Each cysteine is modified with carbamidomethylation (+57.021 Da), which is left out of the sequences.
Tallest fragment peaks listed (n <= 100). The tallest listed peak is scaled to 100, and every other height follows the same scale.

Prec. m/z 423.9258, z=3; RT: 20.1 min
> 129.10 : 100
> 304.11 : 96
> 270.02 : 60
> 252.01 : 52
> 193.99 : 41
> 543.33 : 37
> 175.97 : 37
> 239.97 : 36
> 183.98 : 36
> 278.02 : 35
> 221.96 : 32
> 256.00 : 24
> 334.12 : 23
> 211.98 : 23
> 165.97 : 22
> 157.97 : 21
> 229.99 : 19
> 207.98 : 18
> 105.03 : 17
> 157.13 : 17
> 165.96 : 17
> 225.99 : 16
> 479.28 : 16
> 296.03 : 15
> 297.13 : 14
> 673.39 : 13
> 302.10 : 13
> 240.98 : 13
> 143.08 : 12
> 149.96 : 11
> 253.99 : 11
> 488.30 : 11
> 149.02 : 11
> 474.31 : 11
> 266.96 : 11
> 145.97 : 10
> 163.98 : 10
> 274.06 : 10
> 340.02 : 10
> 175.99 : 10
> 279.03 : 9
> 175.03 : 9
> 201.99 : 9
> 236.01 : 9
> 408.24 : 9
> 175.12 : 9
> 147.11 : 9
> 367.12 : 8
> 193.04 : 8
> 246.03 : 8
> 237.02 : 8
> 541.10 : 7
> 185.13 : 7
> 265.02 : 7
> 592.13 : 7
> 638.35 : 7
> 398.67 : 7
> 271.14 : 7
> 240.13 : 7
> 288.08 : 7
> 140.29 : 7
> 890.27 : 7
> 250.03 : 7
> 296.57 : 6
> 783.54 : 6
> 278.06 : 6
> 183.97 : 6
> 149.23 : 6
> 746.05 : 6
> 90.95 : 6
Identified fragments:
147.11,y1 +K
474.31,y4 +KQA
673.39,y6 +AQ
408.24,y8^2 +AA
479.28,y10^2 +AA
543.33,y11^2 +K
185.13,b2 +AL
129.10,y1-H2O
157.13,a2
Candidate sequences:
#1 ALKAAAAAQKQAK 90%
Monoisotopic mass: 1268.7565 Da
Precursor mass error: -0.7 ppm
Matched intensity: 18%
Backbone bonds with an ion: 6 of 12
Source protein: Small ribosomal subunit protein uS15m (MRPS15, P82914)
Position in protein: 226-238
Taxon: Homo sapiens
Order not shown by the fragments: A1-L2, A8-Q9, K10-A12

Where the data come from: Species in the dataset: Homo sapiens and Mus musculus. enzyme=trypsin. Acquisition instrument: Q Exactive.